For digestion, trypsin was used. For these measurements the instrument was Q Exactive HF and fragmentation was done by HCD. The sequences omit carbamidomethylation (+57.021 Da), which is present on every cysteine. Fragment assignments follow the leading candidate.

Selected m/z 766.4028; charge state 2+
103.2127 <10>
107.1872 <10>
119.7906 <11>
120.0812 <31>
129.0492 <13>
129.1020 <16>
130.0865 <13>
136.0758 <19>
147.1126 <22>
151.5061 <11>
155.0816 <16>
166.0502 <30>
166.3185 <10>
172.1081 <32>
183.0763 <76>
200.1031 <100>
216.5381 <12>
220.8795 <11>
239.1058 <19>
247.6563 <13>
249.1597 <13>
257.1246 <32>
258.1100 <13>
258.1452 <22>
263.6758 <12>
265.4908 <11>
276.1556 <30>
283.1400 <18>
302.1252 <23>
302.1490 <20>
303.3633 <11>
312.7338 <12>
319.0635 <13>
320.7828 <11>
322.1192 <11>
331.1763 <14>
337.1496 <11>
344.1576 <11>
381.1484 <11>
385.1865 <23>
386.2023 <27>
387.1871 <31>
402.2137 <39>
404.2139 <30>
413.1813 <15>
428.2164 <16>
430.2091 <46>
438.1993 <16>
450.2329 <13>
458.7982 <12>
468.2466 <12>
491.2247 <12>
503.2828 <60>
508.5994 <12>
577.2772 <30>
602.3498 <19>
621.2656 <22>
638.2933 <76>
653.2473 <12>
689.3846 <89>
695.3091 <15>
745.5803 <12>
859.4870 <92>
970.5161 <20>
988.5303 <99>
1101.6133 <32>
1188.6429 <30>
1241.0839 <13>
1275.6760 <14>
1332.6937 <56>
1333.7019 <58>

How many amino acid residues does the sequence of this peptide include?
15 residues.

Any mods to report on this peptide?
None.

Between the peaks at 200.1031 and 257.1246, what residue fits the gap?
A difference of 57.0215 is observed; it matches glycine (G), residue mass 57.0215.

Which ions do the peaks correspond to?
y1 +K at 147.1126; y2 +E at 276.1556; y3 +Q at 404.2139; y4 +V at 503.2828; y5 +V at 602.3498; y6 +S at 689.3846; y8 +GI at 859.4870; y9 +E at 988.5303; y10 +I at 1101.6133; y11 +S at 1188.6429; y12 +S at 1275.6760; y13 +G at 1332.6937; b2 +AQ at 200.1031; b3 +G at 257.1246; b4 +S at 344.1576; y1-H2O at 129.1020; y1-NH3 at 130.0865; y2-H2O at 258.1452; y3-H2O at 386.2023; y3-NH3 at 387.1871; y9-H2O at 970.5161; b2-NH3 at 183.0763; b5-H2O at 413.1813; a2 at 172.1081; internal QE at 258.1100; y13 iso1 at 1333.7019

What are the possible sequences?
AQGSSIEGISVVQEK - confident

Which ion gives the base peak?
The peak at m/z 200.1031 belongs to b2, i.e. the first 2 residues (AQ), charge 1+.

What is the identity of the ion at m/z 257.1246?
The peak at m/z 257.1246 is the ion b3, which here means the first 3 residues (AQG), charge 1+.

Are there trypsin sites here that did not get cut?
None.